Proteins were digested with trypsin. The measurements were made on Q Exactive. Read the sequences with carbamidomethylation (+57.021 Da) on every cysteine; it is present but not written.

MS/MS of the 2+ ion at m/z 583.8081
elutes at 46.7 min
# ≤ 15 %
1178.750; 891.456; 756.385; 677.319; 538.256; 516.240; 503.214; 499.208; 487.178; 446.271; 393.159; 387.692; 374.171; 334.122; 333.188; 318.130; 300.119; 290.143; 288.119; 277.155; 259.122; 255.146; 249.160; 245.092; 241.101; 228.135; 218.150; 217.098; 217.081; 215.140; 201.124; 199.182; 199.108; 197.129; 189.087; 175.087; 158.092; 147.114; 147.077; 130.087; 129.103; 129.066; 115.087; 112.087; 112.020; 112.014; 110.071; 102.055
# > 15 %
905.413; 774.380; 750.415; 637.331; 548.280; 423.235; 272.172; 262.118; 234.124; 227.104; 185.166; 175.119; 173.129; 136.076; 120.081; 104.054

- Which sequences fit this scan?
  TDTVIVDFTR (prob. 0.99)

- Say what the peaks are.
  imm. R-NH3	112.09
imm. F	120.08
y(1)-NH3	158.09
y(1)	175.12
a(2)	189.09
b(2)	217.08
b(3)-H2O	300.12
b(3)	318.13
y(3)	423.24
y(4)	538.26
y(5)	637.33
y(6)	750.42
b(8)	891.46
Probably mixed in: NFMPEFEPR, charge 2, m/z 583.77; its peaks: b(2) 262.12, y(2) 272.17, b(3) 393.16, y(4) 548.28, y(6) 774.38, y(7) 905.41